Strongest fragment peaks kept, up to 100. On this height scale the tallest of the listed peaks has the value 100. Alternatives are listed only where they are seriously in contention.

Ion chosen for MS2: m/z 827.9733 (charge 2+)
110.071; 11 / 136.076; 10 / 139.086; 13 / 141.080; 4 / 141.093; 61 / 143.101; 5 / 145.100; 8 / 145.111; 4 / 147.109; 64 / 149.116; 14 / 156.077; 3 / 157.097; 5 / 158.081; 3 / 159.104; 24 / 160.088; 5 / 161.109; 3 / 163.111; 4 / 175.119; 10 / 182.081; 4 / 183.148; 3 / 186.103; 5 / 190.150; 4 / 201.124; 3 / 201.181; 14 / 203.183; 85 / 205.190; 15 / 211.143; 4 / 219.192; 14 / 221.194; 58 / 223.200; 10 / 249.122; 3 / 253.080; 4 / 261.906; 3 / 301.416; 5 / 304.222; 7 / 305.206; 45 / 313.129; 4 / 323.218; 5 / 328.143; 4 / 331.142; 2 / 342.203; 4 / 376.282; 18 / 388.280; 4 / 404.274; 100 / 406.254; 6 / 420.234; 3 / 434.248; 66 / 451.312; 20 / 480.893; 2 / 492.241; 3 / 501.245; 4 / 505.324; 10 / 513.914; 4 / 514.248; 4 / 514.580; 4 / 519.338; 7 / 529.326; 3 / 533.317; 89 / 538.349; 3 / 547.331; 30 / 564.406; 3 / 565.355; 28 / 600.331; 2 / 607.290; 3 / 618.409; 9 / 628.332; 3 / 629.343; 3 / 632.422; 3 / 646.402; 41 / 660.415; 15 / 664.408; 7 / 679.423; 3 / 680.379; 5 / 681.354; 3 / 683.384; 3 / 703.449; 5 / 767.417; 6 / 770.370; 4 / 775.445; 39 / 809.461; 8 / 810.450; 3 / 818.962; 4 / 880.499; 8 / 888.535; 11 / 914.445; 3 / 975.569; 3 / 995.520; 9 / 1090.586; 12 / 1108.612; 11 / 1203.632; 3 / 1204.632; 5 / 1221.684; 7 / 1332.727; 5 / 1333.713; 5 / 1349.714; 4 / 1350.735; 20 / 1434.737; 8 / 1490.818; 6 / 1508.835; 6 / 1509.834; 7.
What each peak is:
| m/z | ion |
|---|---|
| 406.254 | a1 |
| 434.248 | b1 |
| 451.312 | y1 |
| 519.338 | a2 |
| 529.326 | b2-18 |
| 547.331 | b2 |
| 565.355 | y2 |
| 632.422 | a3 |
| 660.415 | b3 |
| 680.379 | y3 |
| 767.417 | y4 |
| 775.445 | b4 |
| 818.962 | p-18^2 |
| 880.499 | y5 |
| 888.535 | b5 |
| 975.569 | b6 |
| 995.520 | y6 |
| 1090.586 | b7 |
| 1108.612 | y7 |
| 1204.632 | b8 |
| 1221.684 | y8 |
Possible identities: {"[iTRAQ8plex]-EILDLSDNK[iTRAQ8plex]": 0.99}
Mods: an iTRAQ 8-plex tag on the N-terminus and an iTRAQ 8-plex tag on K9; Precursor mass error: -4.7 ppm; Bonds covered: 8 of 8; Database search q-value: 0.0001; Measured neutral mass: 1653.932 Da; Cleavage: one end was not made by the enzyme

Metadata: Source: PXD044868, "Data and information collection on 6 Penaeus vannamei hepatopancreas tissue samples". Sample organism: Penaeus vannamei. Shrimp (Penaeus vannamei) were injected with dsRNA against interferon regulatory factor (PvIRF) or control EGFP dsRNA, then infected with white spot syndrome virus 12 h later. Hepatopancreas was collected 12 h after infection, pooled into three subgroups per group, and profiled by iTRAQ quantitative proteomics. Sample conditions: material: hepatopancreas; treatment: white spot syndrome virus infection; time: 12 h post infection. The proteins had been digested by trypsin. Spectrometer: Q Exactive HF.